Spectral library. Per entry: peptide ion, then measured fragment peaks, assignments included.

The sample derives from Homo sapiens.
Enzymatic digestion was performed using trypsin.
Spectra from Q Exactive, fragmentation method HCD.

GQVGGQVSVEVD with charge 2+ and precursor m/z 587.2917
84.0449:190 Imm-E-H2O
84.0810:84
86.0969:186
88.0399:140 Imm-D
91.9223:113
95.9081:87
101.0716:91 Imm-Q
102.0553:332 Imm-E
104.0531:104
110.0714:231
116.0345:67 y1-H2O
120.0809:105
129.0658:190
129.1016:90
133.0424:150
134.0448:630 y1
142.9384:80
147.1127:67
152.0340:69
159.1126:177 int VS-CO
169.0605:394 b2-NH3
169.1324:69
175.1185:70
183.1129:246
186.0871:999 b2
187.1071:215 int VS
201.1240:292 int VE-CO
211.1072:105 int VE-H2O
229.1180:369 int VE
233.0910:66
233.1126:709 y2
240.1336:74
243.1078:215 int GGQ
285.1550:279 b3
297.1557:69
311.1691:79
316.1511:244 int SVE
333.1874:182
342.1765:299 b4
344.1452:99 y3-H2O
348.1757:152
357.8787:81
375.8864:81
387.2194:65
394.1707:86
411.1983:98
415.2181:173 int VSVE
429.2069:96
432.2558:219
441.2455:143
448.2173:72
510.2683:84
527.2550:132 b6
609.2996:132 b7-NH3
626.3236:165 b7
639.2955:83
657.3231:70
695.3450:171 b8-H2O
713.3515:150 b8
794.4111:79 b9-H2O
812.4290:116 b9
923.4551:91 b10-H2O
924.4409:100 b10-NH3
941.4597:137 b10
Estimated confidence: very strong, 99%

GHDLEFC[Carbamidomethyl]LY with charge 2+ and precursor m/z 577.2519
82.5812:50
86.0968:999 Imm-L/I
87.3385:54
89.0600:112
91.9195:177
95.2575:47
96.7814:51
99.3763:47
103.4518:48
107.4022:52
110.0711:151 Imm-H
120.0807:520 Imm-F
133.0427:303 Imm-C(cam)
133.0854:103
136.0757:275 Imm-Y
140.3346:52
155.0704:77
157.1331:58
165.0547:279
182.0809:416 y1
182.2012:60
195.0869:84 b2
206.1129:55
296.1651:51
308.8915:55
310.1141:155 b3
315.6783:50
334.6534:57
355.0697:79
373.1126:69
423.1984:56 b4
526.0210:53
552.2421:183 b5
657.5229:61
699.3035:155 b6
768.3270:107
859.3389:145 b7
860.3307:79
1028.9990:65
Estimated confidence: very strong, 99%